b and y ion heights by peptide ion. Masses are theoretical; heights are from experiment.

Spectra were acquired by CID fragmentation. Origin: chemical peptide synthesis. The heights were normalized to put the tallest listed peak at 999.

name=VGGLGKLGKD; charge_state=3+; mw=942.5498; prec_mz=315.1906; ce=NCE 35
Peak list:
422.748(999) y9++;
394.237(320) y8++;
157.097(40) b2;
216.626(30) y4++;
309.184(30) y6++;
365.727(20) y7++;
432.245(20) y4;
256.663(10) b6++

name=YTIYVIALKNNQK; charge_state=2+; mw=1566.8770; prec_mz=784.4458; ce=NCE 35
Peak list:
928.557(999) y8;
815.473(809) y7;
744.436(490) y6;
1027.626(460) y9;
631.352(440) y5;
503.257(360) y4;
1190.689(270) y10;
595.848(240) y10++;
652.390(210) y11++;
702.914(110) y12++;
824.455(110) b7;
640.334(100) b5;
711.393(100) b12++;
541.266(90) b4;
378.202(80) b3;
753.418(80) b6;
937.539(80) b8;
389.214(60) y3;
1421.779(60) b12;
514.317(50) y9++;
1179.677(50) b10;
1293.720(50) b11;
1303.773(50) y11;
265.118(30) b2;
464.782(30) y8++;
590.342(30) b10++;
372.722(20) y6++;
647.364(20) b11++;
1065.634(20) b9;
1404.821(20) y12;
275.171(10) y2

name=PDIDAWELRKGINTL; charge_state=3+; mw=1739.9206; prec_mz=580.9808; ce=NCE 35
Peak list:
764.928(999) y13++;
822.441(939) y14++;
708.386(290) y12++;
650.872(210) y11++;
457.793(140) y8++;
213.087(120) b2;
805.420(100) b14++;
441.198(90) b4;
522.314(90) y9++;
698.314(90) b6;
548.775(60) b9++;
754.896(60) b13++;
827.357(60) b7;
615.354(50) y10++;
641.333(50) b11++;
326.171(40) b3;
512.235(40) b5;
233.150(30) y2;
517.298(30) y5;
612.822(30) b10++;
645.393(30) y6;
801.494(20) y7;
914.578(20) y8;
401.251(10) y7++

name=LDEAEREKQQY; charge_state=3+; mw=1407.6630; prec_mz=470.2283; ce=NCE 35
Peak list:
590.783(999) y9++;
648.297(899) y10++;
526.262(170) y8++;
614.302(150) b10++;
229.118(130) b2;
490.743(50) y7++;
182.081(20) y1;
358.161(20) b3;
426.222(20) y6++;
550.273(20) b9++

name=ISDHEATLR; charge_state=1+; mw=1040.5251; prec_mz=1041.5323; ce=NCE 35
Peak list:
726.389(999) y6;
460.288(100) y4;
867.421(80) b8;
754.337(40) b7;
841.416(40) y7;
582.252(30) b5;
653.289(30) b6

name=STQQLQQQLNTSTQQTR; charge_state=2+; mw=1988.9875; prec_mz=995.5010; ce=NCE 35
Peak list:
935.454(999) y8;
720.363(639) y6;
1048.538(599) y9;
821.411(559) y7;
1304.655(549) y11;
1176.597(529) y10;
1055.548(460) b9;
1432.714(430) y12;
633.331(350) y5;
1270.639(330) b11;
942.464(260) b8;
532.284(250) y4;
1169.591(230) b10;
404.225(170) y3;
558.288(170) b5;
901.461(170) y15++;
814.405(160) b7;
837.432(160) y14++;
686.347(150) b6;
1545.798(140) y13;
1586.777(100) b14;
951.985(80) y16++;
1357.671(80) b12;
445.204(70) b4;
1714.835(70) b15;
1458.718(60) b13;
1815.883(60) b16;
773.403(30) y13++;
1673.857(30) y14;
524.773(10) y9++

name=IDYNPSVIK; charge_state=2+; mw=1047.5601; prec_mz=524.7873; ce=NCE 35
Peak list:
820.456(999) y7;
543.350(519) y5;
506.225(420) b4;
229.118(340) b2;
657.393(260) y6;
935.483(190) y8;
410.732(110) y7++;
392.182(90) b3;
902.462(70) b8;
260.197(60) y2;
789.378(50) b7;
446.297(30) y4;
359.265(20) y3;
468.245(20) y8++;
690.309(20) b6;
603.277(10) b5

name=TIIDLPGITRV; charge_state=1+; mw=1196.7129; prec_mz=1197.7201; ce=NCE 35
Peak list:
755.477(999) y7;
642.393(50) y6;
1080.641(30) b10;
870.504(20) y8

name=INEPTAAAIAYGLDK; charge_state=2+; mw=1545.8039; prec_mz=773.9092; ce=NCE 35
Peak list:
1190.642(999) y12;
666.346(360) y6;
595.309(320) y5;
850.467(320) y8;
921.504(320) y9;
357.177(190) b3;
1319.684(180) y13;
660.346(170) y13++;
779.430(170) y7;
881.473(130) b9;
432.245(120) y4;
697.352(90) b7;
992.541(90) y10;
626.314(80) b6;
952.510(70) b10;
1115.573(70) b11;
717.367(60) y14++;
1093.589(60) y11;
1172.595(50) b12;
228.134(40) b2;
1285.679(30) b13;
262.140(20) y2;
496.774(20) y10++;
1400.706(20) b14;
375.224(10) y3;
555.277(10) b5

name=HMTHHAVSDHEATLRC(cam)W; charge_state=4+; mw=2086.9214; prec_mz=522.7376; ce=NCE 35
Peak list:
428.184(999) b11+++;
451.863(699) b12+++;
687.317(420) y11++;
722.836(400) y12++;
806.398(400) y6;
735.361(380) y5;
385.170(340) b10+++;
358.158(300) b6++;
527.912(270) y13+++;
507.213(240) b4;
508.722(230) b9++;
322.640(220) b5++;
577.251(220) b10++;
634.313(170) y4;
637.783(130) y10++;
791.365(130) y13++;
239.108(110) b6+++;
628.618(110) b16+++;
650.961(110) y16+++;
536.753(100) y8++;
485.546(80) b13+++;
575.274(80) b15+++;
935.440(80) y7;
269.107(70) b2;
370.154(70) b3;
365.128(60) y2;
573.599(60) y14+++;
641.773(60) b11++;
407.693(50) b7++;
458.547(50) y11+++;
607.281(40) y15+++;
715.309(40) b6;
1016.437(40) b9;
205.097(30) y1;
368.184(30) y5++;
468.224(30) y7++;
482.226(30) y12+++;
594.267(30) y9++;
644.272(30) b5;
677.291(30) b12++;
301.141(20) b8+++;
317.660(20) y4++;
451.208(20) b8++;
727.815(20) b13++;
403.703(10) y6++;
814.378(10) b7

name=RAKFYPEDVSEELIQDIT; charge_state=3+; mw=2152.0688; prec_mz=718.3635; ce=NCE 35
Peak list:
960.971(999) b16++;
839.428(490) b14++;
1017.513(290) b17++;
903.457(210) b15++;
782.886(170) b13++;
553.785(50) b9++;
661.822(50) b11++;
476.235(40) y4;
726.344(30) b12++;
504.251(20) b8++;
589.319(20) y5;
597.301(20) b10++;
963.473(20) y16++;
1047.520(20) y9;
666.372(10) b5;
831.446(10) y7

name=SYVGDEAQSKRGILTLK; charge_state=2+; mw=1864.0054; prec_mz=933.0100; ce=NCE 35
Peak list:
672.404(999) y12++;
859.957(569) b16++;
800.535(492) y7;
889.494(430) y16++;
807.962(415) y15++;
758.428(338) y14++;
1391.691(338) b13;
1015.662(277) y9;
803.415(261) b15++;
1504.775(261) b14;
1214.758(246) y11;
1221.586(230) b11;
644.434(184) y6;
1143.721(184) y10;
729.917(169) y13++;
752.891(154) b14++;
474.329(123) y4;
607.883(123) y11++;
1515.849(123) y14;
1343.801(108) y12;
722.299(92) b7;
850.358(92) b8;
361.245(77) y3;
587.413(77) y5;
696.349(77) b13++;
522.219(61) b5;
533.246(61) b10++;
572.364(61) y10++;
651.262(61) b6;
639.807(46) b12++;
1065.485(46) b10;
1278.607(46) b12;
1605.823(46) b15;
350.171(31) b3;
937.390(31) b9;
1458.828(31) y13;
611.297(15) b11++;
1718.907(15) b16